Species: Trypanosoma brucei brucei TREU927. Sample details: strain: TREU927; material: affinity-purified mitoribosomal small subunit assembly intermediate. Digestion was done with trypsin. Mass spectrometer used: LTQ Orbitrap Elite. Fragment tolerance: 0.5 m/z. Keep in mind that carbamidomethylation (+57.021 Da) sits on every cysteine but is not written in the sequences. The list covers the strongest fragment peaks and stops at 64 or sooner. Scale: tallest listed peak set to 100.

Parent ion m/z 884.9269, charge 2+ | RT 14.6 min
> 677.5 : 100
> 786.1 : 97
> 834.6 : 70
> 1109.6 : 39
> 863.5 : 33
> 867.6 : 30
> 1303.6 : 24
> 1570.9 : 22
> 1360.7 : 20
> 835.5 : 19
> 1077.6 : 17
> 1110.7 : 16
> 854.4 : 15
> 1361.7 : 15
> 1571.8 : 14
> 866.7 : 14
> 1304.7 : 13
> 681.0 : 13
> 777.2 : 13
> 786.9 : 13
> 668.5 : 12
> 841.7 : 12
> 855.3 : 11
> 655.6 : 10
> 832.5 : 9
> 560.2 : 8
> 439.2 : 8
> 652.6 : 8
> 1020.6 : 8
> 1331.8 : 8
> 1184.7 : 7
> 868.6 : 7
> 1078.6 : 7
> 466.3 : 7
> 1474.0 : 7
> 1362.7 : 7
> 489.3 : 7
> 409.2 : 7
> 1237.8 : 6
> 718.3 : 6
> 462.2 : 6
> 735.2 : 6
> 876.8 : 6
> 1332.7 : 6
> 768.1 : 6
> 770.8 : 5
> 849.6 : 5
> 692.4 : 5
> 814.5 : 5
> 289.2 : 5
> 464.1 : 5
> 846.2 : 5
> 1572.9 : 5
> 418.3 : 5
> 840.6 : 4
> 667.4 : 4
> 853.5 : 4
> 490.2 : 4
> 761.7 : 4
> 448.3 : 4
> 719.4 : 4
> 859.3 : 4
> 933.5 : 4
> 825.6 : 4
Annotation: 289.2: y2+, 418.3: y3+, 489.3: y4+, 560.2: y5+, 718.3: y7+, 832.5: y8+, 933.5: y9+, 1020.6: y10+, 1077.6: y11+, 1303.6: y13+, 652.6: y13++, 1360.7: y14+, 681.0: y14++, 1570.9: y16+, 786.1: y16++, 834.6: y17++, 409.2: b4+, 466.3: b5+, 692.4: b7+, 814.5: y8-H2O+, 777.2: y16-H2O++, 448.3: b5-H2O+, 1078.6: y11+ isotope, 1304.7: y13+ isotope, 1361.7: y14+ isotope, 1571.8: y16+ isotope
Likeliest peptide: TPPLGPEGSTNSAAAENR
Conf.: 0.99
Other contenders: none
Mods: none
Calculated monoisotopic mass: 1767.8388 Da
Bond coverage: 13 of 17
From protein: Methyltransferase domain-containing protein (Tb10.70.5080, Q38BY6)
Species: Trypanosoma brucei
Order not fixed by the main ion series: P3-L4, P6-E7, S12-A13, N17-R18